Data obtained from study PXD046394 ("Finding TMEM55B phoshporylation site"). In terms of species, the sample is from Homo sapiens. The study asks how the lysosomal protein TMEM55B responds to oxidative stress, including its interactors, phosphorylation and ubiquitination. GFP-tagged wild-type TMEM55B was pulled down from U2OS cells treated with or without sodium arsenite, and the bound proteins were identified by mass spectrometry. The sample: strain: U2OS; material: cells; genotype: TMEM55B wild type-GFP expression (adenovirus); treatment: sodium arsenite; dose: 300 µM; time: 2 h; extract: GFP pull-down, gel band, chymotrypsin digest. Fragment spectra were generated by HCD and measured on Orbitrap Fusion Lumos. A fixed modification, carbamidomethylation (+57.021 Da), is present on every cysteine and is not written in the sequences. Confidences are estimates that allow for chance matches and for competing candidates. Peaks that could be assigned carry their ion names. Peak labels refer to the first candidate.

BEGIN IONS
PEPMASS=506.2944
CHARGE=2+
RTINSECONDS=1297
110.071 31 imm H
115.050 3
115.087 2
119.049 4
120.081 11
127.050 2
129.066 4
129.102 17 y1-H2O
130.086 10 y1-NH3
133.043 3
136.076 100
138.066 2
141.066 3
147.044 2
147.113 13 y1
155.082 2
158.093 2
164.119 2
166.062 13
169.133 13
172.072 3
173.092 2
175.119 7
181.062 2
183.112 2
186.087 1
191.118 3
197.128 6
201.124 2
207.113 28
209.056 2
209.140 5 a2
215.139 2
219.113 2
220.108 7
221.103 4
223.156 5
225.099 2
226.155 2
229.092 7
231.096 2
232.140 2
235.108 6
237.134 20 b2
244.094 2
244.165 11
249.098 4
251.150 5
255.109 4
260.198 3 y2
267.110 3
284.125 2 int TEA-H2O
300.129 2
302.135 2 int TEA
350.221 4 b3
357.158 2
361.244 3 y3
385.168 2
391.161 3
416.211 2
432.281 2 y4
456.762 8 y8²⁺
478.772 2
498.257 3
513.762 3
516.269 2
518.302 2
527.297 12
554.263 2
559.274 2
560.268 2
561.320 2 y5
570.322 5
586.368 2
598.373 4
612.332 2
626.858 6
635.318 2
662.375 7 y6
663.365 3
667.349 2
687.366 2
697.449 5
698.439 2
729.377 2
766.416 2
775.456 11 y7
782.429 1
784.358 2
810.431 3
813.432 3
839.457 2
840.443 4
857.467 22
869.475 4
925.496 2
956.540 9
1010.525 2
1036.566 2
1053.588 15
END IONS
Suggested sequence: VHITEATLK (confident)
Elemental formula: C45H78N12O14
Precursor error: -1.8 ppm
Explained intensity: 24%
Cleavages seen: 8 of 8
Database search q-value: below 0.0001
Protein: Adenylate cyclase type 7 (ADCY7, P51828)
Position in protein: 414-422
Taxon: Homo sapiens
Measured neutral mass: 1010.574 Da